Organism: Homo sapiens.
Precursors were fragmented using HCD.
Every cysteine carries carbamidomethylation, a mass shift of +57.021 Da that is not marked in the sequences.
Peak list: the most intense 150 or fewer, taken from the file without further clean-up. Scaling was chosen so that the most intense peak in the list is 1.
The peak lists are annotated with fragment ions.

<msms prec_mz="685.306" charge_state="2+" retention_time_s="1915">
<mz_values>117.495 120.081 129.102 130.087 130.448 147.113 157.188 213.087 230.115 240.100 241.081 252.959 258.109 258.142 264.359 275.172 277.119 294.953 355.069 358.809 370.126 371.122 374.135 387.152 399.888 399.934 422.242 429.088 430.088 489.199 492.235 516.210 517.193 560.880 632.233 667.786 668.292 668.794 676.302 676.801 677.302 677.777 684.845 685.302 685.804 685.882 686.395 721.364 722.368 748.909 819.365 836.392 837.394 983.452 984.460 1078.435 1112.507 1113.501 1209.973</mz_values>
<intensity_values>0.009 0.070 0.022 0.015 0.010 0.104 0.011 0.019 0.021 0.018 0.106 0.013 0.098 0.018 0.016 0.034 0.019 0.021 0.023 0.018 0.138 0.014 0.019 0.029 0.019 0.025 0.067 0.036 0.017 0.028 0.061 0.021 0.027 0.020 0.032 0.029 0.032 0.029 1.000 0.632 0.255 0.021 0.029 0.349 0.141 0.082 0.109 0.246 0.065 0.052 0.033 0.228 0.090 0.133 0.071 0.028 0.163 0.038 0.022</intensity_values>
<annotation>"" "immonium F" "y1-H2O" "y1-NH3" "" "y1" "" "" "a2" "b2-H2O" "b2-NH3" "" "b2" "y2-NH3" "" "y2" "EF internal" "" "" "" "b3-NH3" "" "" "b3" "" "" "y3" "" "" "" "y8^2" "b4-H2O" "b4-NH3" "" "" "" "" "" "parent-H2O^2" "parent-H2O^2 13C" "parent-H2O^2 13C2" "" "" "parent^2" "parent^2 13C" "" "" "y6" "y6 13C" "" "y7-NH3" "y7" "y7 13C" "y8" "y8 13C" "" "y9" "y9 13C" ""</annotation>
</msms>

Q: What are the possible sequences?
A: QEEFDGNQFQK (0.99)

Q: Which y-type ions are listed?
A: y1, y2, y3, y6, y7, y8 and y9.

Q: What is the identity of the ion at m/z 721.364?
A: Ion: y6. m/z: 721.364. Corresponds to the last 6 residues (GNQFQK), charge 1+.

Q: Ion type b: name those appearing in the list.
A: b2 and b3.